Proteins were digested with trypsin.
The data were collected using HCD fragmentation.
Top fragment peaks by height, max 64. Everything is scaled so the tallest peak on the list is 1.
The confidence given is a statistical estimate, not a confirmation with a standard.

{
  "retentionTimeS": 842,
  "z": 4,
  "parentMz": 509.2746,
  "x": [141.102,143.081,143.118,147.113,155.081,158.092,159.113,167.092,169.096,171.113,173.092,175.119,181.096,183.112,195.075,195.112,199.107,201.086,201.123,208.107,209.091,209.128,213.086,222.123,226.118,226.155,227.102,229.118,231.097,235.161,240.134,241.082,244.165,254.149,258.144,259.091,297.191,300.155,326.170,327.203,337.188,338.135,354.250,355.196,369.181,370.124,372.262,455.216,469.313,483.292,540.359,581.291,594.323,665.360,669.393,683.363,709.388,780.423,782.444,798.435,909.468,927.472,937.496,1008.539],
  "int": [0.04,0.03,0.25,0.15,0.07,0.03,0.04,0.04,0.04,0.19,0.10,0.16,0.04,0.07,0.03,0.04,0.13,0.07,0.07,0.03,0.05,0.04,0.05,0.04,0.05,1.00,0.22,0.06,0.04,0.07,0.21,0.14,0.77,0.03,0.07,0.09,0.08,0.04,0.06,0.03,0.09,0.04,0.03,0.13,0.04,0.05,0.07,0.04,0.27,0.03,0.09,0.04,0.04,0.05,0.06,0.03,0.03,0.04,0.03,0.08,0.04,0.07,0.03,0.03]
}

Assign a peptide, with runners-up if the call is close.
1. VAEKPKEPEVEEEAPKPK, probability 0.99

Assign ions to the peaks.
| m/z | ion |
|---|---|
| 143.118 | a2 |
| 147.113 | y1 |
| 171.113 | b2 |
| 226.155 | y2-H2O |
| 235.161 | y4^2+ |
| 244.165 | y2 |
| 254.149 | b5-H2O^2+ |
| 297.191 | internal APK |
| 300.155 | b3 |
| 326.170 | internal PEV |
| 327.203 | b6^2+ |
| 337.188 | internal EKP-H2O |
| 354.250 | y3-H2O |
| 355.196 | internal EKP |
| 372.262 | y3 |
| 455.216 | internal EPEV |
| 469.313 | y4 |
| 483.292 | internal EKPK |
| 581.291 | internal PKEPE |
| 669.393 | y6 |
| 780.423 | y7-H2O |
| 782.444 | b7 |
| 798.435 | y7 |
| 909.468 | y8-H2O |
| 927.472 | y8 |
| 1008.539 | b9 |

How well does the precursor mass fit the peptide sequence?
Calculated m/z: 509.2743; error: +0.6 ppm.

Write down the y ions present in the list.
y1, y2, y3, y4, y6, y7 and y8.

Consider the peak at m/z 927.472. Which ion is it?
Ion: y8. m/z: 927.472. Corresponds to the last 8 residues (EEEAPKPK), charge 1+.

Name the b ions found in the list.
b2, b3, b6, b7 and b9.